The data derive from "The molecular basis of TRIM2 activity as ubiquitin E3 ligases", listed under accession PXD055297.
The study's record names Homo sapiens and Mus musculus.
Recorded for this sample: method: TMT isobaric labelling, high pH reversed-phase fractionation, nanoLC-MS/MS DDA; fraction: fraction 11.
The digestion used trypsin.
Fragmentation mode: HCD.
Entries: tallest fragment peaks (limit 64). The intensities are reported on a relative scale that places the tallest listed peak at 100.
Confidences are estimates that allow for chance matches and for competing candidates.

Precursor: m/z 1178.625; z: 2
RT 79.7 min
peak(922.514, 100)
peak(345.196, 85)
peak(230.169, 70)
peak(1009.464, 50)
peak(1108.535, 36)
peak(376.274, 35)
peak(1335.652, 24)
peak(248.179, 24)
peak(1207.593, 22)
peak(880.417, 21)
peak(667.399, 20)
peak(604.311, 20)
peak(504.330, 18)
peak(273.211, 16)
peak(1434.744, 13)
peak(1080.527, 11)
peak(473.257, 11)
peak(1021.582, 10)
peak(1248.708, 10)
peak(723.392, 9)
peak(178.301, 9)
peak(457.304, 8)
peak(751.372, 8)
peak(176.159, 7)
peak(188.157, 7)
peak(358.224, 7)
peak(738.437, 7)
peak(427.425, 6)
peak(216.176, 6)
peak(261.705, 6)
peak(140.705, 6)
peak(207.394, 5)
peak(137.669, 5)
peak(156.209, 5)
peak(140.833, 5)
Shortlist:
1. [TMT6plex]-N[Deamidated]ASTFEEVVQVPSAYQK[TMT6plex], near certain, 99%
Elemental formula: C100[13C]8H168N22[15N]2O34; Matched intensity: 78%; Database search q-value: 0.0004; From protein: Src substrate cortactin (Cttn, Q60598); Taxon: Mus musculus; Measured neutral mass: 2355.235 Da; Order taken from the database: A2-T4, P12-S13
Explained peaks: tag ion at 230.169 | b1 at 345.196 | y1 at 376.274 | y2 at 504.330 | b4 at 604.311 | y3 at 667.399 | y4 at 738.437 | b5 at 751.372 | b6 at 880.417 | y6 at 922.514 | b7 at 1009.464 | y7 at 1021.582 | b8 at 1108.535 | b9 at 1207.593 | y9 at 1248.708 | b10 at 1335.652 | b11 at 1434.744